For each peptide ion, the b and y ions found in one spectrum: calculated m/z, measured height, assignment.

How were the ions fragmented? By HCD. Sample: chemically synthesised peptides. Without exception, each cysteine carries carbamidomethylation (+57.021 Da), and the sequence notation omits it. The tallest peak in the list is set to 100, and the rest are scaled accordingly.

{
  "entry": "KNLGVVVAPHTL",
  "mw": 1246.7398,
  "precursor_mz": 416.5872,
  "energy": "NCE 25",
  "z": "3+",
  "peakList": [[132.102, 12.9, "y1"], [233.150, 1.9, "y2"], [234.134, 3.2, "y4++"], [269.653, 8.4, "y5++"], [306.197, 2.9, "b6++"], [319.187, 9.0, "y6++"], [355.732, 5.4, "b7++"], [356.229, 4.1, "b3"], [368.721, 1.9, "y7++"], [370.208, 22.7, "y3"], [413.251, 12.8, "b4"], [467.261, 67.3, "y4"], [512.319, 100.0, "b5"], [538.298, 50.1, "y5"], [558.830, 2.2, "b11++"], [611.388, 68.7, "b6"], [637.367, 46.3, "y6"], [710.456, 17.0, "b7"], [736.435, 4.6, "y7"]]
}

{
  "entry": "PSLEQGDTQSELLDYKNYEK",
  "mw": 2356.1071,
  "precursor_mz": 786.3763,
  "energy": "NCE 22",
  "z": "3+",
  "peakList": [[147.113, 27.4, "y1"], [185.092, 48.0, "b2"], [298.176, 28.1, "b3"], [422.714, 31.5, "y6++"], [427.219, 73.8, "b4"], [480.227, 19.5, "y7++"], [536.769, 11.0, "y8++"], [553.262, 18.2, "y4"], [555.277, 39.7, "b5"], [593.311, 22.8, "y9++"], [701.348, 36.5, "y11++"], [727.326, 25.1, "b7"], [765.378, 36.1, "y12++"], [815.902, 25.6, "y13++"], [844.420, 18.0, "y6"], [873.415, 19.9, "y14++"], [901.926, 100.0, "y15++"], [902.934, 44.2, "b16++"], [959.447, 33.1, "y7"], [965.955, 98.3, "y16++"], [1030.476, 52.3, "y17++"], [1072.531, 34.4, "y8"], [1087.018, 61.5, "y18++"], [1106.008, 15.8, "b19++"], [1130.534, 45.2, "y19++"], [1172.507, 13.4, "b11"], [1185.615, 16.3, "y9"]]
}

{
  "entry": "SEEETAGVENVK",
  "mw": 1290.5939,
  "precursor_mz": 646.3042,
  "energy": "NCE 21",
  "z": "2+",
  "peakList": [[147.113, 13.4, "y1"], [217.082, 61.1, "b2"], [246.181, 6.1, "y2"], [346.124, 29.7, "b3"], [360.224, 11.6, "y3"], [409.224, 1.5, "y8++"], [475.167, 30.1, "b4"], [489.267, 40.2, "y4"], [538.267, 27.9, "y10++"], [576.215, 19.4, "b5"], [588.335, 12.2, "y5"], [602.788, 3.1, "y11++"], [645.357, 100.0, "y6"], [647.252, 30.7, "b6"], [704.273, 6.3, "b7"], [716.394, 56.6, "y7"], [803.342, 12.2, "b8"], [817.441, 54.1, "y8"], [932.384, 4.1, "b9"], [946.484, 32.1, "y9"], [1046.427, 2.5, "b10"], [1075.527, 40.9, "y10"], [1145.496, 4.7, "b11"]]
}